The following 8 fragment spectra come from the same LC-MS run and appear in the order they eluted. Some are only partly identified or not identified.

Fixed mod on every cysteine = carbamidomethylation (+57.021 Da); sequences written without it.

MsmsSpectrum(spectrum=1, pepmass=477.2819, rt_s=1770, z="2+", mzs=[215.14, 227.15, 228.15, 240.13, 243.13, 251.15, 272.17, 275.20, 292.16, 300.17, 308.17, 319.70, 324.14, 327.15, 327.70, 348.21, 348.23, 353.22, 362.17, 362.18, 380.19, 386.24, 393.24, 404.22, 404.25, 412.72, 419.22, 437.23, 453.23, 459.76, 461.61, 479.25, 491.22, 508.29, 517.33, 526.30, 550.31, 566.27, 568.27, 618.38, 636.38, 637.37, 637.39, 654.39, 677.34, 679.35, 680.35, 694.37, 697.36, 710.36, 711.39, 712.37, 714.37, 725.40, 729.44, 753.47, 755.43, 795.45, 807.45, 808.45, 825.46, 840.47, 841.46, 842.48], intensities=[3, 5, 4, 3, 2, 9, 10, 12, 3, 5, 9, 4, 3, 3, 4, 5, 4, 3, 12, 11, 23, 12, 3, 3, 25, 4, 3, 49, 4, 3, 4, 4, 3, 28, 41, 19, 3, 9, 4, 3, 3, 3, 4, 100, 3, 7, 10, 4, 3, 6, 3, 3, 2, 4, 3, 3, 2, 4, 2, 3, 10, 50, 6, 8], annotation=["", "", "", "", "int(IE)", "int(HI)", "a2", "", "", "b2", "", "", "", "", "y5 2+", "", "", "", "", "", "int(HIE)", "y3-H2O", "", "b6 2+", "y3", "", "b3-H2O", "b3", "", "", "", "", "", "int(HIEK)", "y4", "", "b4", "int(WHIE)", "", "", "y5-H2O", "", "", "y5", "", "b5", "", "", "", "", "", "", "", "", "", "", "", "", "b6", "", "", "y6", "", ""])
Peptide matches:
- LWHIEKK [confident, 99%]
Modifications: none; Calculated monoisotopic mass: 952.5494 Da; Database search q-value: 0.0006; Cleavage: one end was not made by the enzyme

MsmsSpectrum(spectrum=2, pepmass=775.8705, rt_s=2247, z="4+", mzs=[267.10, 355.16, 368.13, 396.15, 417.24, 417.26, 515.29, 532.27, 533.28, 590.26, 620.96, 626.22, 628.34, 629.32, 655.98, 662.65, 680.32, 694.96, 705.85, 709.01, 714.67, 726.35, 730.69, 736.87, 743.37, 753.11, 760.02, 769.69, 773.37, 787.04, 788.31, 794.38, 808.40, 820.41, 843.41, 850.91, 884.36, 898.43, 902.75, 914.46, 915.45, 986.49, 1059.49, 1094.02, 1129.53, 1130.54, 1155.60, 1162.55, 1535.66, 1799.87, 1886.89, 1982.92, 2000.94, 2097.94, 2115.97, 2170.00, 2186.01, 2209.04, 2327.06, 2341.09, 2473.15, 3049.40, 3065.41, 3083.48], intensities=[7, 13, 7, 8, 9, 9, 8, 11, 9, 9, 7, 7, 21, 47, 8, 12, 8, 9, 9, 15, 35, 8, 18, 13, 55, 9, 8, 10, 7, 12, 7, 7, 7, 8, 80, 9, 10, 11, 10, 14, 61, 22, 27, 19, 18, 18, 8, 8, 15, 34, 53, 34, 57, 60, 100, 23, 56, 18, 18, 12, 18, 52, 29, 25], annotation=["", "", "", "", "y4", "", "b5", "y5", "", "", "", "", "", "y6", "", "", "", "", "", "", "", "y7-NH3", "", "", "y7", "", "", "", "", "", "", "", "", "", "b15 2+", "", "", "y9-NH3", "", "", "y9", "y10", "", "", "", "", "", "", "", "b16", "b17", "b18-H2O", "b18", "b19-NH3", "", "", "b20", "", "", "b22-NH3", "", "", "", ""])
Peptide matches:
- TTAQIHTNYRDGLDVNSNNAATNPN(+0.98)GVNK [likely, 75%]

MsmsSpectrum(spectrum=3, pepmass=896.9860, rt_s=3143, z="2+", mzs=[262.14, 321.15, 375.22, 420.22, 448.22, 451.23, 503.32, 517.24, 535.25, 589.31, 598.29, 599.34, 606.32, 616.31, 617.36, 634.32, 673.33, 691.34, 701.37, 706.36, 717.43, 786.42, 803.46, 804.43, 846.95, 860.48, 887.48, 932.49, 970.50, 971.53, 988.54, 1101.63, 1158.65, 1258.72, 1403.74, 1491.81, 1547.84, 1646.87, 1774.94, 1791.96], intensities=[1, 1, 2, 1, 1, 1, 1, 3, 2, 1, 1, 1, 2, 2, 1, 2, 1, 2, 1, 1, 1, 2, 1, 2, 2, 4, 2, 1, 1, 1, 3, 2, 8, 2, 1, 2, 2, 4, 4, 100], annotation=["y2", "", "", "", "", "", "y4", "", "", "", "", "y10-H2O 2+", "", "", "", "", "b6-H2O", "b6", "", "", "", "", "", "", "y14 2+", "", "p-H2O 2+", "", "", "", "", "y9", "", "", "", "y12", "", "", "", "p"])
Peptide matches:
- VNSIYNEDIQILKDK picked at isotope +1 [likely, 65%]

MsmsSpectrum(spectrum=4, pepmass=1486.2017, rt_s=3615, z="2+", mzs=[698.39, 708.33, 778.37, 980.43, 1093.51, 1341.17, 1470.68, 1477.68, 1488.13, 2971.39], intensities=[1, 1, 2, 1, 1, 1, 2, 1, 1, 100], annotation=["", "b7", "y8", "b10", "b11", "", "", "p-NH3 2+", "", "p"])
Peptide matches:
- AADSYVTTNGLPIQQTGNSQFTGDDTAAK [possible, 60%]

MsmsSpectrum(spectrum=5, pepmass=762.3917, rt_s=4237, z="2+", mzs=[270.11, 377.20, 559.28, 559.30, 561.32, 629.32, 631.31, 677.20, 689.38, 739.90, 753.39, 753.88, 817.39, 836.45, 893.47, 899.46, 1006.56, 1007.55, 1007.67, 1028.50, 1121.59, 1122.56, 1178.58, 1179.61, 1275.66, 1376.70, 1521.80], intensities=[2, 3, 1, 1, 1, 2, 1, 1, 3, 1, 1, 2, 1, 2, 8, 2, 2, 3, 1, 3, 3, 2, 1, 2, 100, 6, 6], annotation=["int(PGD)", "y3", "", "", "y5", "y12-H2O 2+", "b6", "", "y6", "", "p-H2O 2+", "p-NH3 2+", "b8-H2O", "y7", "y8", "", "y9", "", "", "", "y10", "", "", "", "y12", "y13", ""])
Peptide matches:
- FTPGDLGFQAIETK [confident, 99%]
Modifications: none; Calculated monoisotopic mass: 1522.7668 Da; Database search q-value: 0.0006; Cleavage: one end was not made by the enzyme

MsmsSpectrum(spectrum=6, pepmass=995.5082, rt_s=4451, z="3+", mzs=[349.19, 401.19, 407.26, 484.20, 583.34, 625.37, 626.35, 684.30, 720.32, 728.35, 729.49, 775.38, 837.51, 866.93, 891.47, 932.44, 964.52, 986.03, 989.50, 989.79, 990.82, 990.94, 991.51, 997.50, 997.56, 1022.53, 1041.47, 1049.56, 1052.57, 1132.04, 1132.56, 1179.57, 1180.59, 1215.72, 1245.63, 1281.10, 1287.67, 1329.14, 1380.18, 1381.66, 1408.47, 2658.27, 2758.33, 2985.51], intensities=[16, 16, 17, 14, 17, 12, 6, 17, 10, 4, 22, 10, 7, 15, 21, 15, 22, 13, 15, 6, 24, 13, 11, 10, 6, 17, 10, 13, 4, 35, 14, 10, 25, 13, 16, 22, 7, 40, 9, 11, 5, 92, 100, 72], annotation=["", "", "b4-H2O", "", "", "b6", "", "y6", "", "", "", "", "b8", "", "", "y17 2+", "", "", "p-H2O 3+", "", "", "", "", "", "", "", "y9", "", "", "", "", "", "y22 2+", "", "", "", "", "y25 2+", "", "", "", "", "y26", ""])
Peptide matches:
- LITPAEVIGINGAEHVESLDIEEN(+0.98)GAHR [likely, 80%]

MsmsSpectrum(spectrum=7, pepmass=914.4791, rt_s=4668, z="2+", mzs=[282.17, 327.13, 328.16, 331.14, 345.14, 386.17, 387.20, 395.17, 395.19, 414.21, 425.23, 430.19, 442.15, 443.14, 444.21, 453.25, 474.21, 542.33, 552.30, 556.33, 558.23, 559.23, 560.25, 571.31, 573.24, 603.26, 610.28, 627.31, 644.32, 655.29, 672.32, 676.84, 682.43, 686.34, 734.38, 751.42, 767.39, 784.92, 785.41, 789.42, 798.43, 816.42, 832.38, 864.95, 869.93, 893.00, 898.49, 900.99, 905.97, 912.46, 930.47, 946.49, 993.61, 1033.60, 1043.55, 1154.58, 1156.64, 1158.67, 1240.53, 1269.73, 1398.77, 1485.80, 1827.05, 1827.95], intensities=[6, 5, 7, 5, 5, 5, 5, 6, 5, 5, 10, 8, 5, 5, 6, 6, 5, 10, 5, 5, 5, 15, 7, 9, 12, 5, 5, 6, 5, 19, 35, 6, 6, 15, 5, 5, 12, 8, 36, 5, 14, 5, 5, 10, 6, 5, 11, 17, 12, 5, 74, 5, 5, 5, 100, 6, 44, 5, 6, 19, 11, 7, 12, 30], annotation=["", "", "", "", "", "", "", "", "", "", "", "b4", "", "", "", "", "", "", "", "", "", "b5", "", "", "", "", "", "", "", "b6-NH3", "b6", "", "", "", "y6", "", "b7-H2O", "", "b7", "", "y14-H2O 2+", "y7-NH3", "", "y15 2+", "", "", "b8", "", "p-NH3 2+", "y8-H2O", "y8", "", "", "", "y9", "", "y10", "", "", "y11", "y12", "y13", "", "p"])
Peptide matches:
- VDQSELILN(-17.03)VPDFVTR [possible, 60%]

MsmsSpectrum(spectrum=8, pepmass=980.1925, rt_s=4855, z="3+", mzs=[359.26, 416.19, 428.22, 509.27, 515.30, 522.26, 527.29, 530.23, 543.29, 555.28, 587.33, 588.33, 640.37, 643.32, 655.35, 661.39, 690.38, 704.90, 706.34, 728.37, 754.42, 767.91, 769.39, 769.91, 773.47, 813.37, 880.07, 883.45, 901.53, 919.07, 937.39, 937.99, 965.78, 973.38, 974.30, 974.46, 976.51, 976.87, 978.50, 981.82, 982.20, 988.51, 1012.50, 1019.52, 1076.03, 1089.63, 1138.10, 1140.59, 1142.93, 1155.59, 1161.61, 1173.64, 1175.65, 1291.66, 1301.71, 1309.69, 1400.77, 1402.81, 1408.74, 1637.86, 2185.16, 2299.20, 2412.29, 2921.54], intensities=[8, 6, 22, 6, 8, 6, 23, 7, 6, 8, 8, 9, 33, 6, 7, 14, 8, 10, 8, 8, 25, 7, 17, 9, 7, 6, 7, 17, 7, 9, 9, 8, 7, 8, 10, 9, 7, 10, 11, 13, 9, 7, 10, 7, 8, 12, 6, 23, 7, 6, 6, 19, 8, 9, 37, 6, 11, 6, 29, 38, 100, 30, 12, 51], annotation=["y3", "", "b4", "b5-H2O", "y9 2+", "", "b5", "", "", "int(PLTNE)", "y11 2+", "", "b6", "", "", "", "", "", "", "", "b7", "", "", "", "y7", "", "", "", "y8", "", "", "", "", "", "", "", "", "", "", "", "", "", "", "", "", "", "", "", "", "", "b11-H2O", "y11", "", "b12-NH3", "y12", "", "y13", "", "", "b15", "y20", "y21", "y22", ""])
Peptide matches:
- ALQDVINPLTNEVMVQSGQQITEAIVK [probable, 90%]
Modifications: none; Calculated monoisotopic mass: 2937.5481 Da; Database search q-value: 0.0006; Protein match: DNA-directed RNA polymerase subunit beta' (rpoC, A5FIJ4); Cleavage: one end was not made by the enzyme

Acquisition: The sample was prepared from Flavobacterium johnsoniae. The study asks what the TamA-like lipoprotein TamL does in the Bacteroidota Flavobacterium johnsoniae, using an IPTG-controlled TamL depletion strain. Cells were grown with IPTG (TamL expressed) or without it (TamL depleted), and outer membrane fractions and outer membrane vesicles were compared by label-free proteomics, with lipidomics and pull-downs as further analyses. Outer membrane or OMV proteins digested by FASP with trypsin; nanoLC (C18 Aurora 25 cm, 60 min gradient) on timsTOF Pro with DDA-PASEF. Recorded for this sample: medium: CYE medium. The protein sample was treated with trypsin for digestion. Recorded on timsTOF Pro.